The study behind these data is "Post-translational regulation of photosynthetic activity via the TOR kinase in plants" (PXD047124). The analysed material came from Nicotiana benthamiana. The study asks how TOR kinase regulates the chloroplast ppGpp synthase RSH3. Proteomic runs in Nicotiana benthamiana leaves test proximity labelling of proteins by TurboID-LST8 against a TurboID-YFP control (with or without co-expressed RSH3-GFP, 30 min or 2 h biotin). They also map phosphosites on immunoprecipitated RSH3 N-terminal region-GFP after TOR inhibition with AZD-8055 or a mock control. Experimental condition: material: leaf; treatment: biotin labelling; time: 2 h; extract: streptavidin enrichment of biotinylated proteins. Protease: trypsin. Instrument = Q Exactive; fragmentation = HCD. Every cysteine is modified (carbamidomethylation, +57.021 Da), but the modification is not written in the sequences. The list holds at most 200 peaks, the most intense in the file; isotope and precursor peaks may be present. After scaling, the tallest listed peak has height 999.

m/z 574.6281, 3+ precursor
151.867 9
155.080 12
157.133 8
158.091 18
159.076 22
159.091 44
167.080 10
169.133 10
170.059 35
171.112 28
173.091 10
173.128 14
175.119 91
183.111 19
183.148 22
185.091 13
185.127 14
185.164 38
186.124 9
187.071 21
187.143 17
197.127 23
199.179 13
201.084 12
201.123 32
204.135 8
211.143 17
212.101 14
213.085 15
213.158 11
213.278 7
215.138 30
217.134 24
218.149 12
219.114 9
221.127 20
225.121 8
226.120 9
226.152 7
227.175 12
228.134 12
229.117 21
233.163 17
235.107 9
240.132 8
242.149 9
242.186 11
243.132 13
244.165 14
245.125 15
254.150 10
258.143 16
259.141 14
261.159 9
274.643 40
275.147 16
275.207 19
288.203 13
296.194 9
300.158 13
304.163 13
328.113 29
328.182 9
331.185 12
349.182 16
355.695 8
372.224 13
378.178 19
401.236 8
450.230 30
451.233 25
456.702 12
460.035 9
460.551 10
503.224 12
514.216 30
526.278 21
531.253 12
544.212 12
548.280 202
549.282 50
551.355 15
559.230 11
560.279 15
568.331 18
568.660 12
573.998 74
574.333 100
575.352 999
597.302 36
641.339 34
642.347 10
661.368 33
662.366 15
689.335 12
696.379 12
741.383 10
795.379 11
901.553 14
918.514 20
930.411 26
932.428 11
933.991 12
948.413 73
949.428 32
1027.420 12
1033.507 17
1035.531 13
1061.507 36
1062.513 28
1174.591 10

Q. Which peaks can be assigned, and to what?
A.
* 175.12 = y1
* 304.16 = y2
* 226.12 = y3^2
* 548.28 = y4
* 274.64 = y4^2
* 661.37 = y5
* 331.19 = y5^2
* 918.51 = y8
* 219.11 = b2
* 526.28 = b5
* 689.34 = b6
* 948.41 = b9
* 1061.51 = b10
* 531.25 = b10^2
* 1174.59 = b11
* 158.09 = y1-NH3
* 930.41 = b9-H2O
* 328.18 = a3
* 1033.51 = a10
* 258.14 = int. SGL
* 275.15 = y4^2 13C
* 549.28 = y4 13C
* 662.37 = y5 13C
* 1062.51 = b10 13C

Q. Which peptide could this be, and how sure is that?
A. FAHGLYDSGLLPFER - 0.99

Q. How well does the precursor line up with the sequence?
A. The error is +3.0 ppm, given a calculated m/z of 574.6264.